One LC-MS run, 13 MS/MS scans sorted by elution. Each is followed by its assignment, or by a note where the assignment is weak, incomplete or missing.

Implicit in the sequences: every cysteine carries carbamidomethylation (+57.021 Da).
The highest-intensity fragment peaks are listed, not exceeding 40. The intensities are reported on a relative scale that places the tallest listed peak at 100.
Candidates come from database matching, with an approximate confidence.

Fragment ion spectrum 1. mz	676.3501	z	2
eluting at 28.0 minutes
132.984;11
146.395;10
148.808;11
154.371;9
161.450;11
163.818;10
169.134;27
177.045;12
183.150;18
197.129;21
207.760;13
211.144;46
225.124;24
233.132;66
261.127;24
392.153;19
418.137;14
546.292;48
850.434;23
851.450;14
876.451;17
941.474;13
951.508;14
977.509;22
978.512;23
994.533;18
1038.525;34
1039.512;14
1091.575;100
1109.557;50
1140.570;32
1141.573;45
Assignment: M(+15.99)LPSGQEIVAYK
Assignment confidence: tentative
Runners-up: none
Precursor neutral mass: 1350.686 Da
Peak annotations:
132.984;11 <?>
146.395;10 <?>
148.808;11 <?>
154.371;9 <?>
161.450;11 <?>
163.818;10 <?>
169.134;27 <?>
177.045;12 <?>
183.150;18 <?>
197.129;21 <b2-CH4SO>
207.760;13 <?>
211.144;46 <?>
225.124;24 <?>
233.132;66 <a2>
261.127;24 <b2>
392.153;19 <?>
418.137;14 <?>
546.292;48 <y10++>
850.434;23 <?>
851.450;14 <?>
876.451;17 <?>
941.474;13 <?>
951.508;14 <?>
977.509;22 <y9-NH3>
978.512;23 <y9-NH3 isotope>
994.533;18 <y9>
1038.525;34 <?>
1039.512;14 <?>
1091.575;100 <y10>
1109.557;50 <?>
1140.570;32 <?>
1141.573;45 <?>

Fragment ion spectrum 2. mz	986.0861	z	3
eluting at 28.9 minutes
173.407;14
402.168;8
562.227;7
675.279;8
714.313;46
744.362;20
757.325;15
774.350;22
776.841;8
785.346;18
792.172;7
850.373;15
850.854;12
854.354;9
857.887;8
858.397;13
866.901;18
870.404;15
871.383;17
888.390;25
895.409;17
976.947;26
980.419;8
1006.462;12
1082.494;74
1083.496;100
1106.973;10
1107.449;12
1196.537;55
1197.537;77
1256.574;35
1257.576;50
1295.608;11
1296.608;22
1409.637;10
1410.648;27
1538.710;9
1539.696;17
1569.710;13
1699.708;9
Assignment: GTYDLNAHATHSGEDMSYFDPQTNER
Assignment confidence: tentative
Runners-up: none
Precursor neutral mass: 2955.236 Da
Peak annotations:
173.407;14 <?>
402.168;8 <?>
562.227;7 <?>
675.279;8 <?>
714.313;46 <?>
744.362;20 <y6>
757.325;15 <?>
774.350;22 <?>
776.841;8 <?>
785.346;18 <b15++>
792.172;7 <?>
850.373;15 <?>
850.854;12 <b16++>
854.354;9 <?>
857.887;8 <?>
858.397;13 <?>
866.901;18 <?>
870.404;15 <?>
871.383;17 <?>
888.390;25 <?>
895.409;17 <?>
976.947;26 <?>
980.419;8 <precursor-NH3+++>
1006.462;12 <y8>
1082.494;74 <?>
1083.496;100 <?>
1106.973;10 <?>
1107.449;12 <?>
1196.537;55 <?>
1197.537;77 <?>
1256.574;35 <y10>
1257.576;50 <y10 isotope>
1295.608;11 <?>
1296.608;22 <?>
1409.637;10 <?>
1410.648;27 <?>
1538.710;9 <?>
1539.696;17 <?>
1569.710;13 <?>
1699.708;9 <?>

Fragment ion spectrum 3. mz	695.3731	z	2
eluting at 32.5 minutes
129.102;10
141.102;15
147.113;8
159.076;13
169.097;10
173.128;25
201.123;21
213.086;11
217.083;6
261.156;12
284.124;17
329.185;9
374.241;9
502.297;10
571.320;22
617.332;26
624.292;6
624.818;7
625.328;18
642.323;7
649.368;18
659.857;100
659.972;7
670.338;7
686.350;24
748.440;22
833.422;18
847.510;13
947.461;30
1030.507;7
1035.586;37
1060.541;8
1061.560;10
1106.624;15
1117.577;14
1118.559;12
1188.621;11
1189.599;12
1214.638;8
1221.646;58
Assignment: not identified
Precursor neutral mass: 1388.732 Da

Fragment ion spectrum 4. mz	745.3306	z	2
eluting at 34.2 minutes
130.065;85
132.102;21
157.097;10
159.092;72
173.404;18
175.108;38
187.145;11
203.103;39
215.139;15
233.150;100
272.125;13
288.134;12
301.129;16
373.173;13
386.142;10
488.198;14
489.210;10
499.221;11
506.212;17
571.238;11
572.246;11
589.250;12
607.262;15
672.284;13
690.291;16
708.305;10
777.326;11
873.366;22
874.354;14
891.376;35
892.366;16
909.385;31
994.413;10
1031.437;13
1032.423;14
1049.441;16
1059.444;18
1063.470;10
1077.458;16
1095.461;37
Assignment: no peptide assigned
Precursor neutral mass: 1488.647 Da

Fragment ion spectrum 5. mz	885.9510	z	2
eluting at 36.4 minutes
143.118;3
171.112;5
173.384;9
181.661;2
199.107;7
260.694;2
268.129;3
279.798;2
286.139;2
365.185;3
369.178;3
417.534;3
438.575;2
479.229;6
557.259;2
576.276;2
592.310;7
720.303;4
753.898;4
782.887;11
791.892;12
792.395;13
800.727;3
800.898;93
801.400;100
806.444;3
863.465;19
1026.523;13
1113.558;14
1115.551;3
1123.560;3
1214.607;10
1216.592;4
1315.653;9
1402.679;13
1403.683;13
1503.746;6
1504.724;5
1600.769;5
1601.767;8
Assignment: no peptide assigned
Precursor neutral mass: 1769.887 Da

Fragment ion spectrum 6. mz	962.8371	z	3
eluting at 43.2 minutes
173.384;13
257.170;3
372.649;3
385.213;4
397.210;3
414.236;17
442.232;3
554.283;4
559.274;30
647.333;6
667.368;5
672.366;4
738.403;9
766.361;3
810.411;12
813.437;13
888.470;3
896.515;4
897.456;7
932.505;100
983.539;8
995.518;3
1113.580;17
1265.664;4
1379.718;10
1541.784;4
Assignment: no peptide assigned
Precursor neutral mass: 2885.489 Da

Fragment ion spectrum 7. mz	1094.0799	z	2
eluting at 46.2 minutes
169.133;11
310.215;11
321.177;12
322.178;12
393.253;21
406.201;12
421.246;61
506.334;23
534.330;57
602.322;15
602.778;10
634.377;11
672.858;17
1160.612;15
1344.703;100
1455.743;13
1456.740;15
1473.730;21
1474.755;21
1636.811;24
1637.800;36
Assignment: unidentified
Precursor neutral mass: 2186.145 Da

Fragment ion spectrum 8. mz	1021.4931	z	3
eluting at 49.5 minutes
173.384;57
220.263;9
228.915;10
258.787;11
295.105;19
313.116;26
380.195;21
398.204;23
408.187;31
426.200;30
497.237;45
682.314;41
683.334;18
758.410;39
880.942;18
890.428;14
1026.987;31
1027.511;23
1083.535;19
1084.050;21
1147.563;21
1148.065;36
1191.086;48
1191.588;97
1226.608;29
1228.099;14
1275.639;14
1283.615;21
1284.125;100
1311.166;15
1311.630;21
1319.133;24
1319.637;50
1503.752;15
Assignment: unknown
Precursor neutral mass: 3061.457 Da

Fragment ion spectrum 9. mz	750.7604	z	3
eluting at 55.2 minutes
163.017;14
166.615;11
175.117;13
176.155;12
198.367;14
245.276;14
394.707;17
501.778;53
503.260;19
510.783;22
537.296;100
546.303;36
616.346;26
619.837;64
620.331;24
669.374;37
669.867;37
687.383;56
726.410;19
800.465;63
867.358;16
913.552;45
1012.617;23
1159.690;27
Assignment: unidentified
Precursor neutral mass: 2249.259 Da

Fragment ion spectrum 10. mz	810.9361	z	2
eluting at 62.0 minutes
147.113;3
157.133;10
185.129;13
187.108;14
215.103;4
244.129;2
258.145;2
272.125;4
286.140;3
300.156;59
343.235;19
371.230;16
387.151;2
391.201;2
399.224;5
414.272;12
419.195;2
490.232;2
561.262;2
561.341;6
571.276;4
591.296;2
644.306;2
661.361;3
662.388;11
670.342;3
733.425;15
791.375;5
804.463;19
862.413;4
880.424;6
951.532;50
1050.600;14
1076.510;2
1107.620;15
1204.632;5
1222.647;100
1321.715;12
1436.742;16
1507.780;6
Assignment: none found
Precursor neutral mass: 1619.858 Da
Several fragments fit a peptide of similar m/z: IADVNGVFAATFAPVK (2+), giving y1 147.11, b2 185.13, b3 300.16, y3 343.24, b4 399.22, y4 414.27, y5 561.34, y6 662.39, y7 733.43, y8 804.46, y9 951.53, y10 1050.60, y11 1107.62

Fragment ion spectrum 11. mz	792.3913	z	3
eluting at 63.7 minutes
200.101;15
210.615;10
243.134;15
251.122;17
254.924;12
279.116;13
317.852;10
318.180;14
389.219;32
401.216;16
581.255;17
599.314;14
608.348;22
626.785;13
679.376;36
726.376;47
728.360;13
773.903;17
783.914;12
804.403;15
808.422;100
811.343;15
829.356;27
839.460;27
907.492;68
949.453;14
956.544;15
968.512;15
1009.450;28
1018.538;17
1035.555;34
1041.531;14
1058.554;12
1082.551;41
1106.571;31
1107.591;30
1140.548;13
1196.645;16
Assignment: none found
Precursor neutral mass: 2374.152 Da

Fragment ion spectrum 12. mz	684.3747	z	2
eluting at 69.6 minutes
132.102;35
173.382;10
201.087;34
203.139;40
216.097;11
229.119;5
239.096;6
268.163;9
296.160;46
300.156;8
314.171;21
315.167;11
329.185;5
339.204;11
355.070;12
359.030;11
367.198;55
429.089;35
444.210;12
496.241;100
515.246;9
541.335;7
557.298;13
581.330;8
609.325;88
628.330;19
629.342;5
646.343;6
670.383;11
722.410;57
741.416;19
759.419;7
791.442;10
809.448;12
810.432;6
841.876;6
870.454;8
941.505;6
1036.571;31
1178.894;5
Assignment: no peptide assigned
Precursor neutral mass: 1366.735 Da

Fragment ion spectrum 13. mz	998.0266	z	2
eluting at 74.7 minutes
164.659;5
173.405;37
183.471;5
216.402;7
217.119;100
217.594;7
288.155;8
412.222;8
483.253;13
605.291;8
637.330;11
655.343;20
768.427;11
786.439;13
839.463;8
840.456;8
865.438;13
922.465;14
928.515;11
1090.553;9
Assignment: none found
Precursor neutral mass: 1994.039 Da

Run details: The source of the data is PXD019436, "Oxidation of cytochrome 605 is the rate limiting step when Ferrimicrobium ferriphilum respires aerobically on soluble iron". The sample analysed here came from Ferrimicrobium acidiphilum DSM 19497. Recorded for this sample: strain: DSM 19497; material: cells. Enzymatic digestion was performed using trypsin. MS/MS on Orbitrap Fusion, fragmentation by HCD.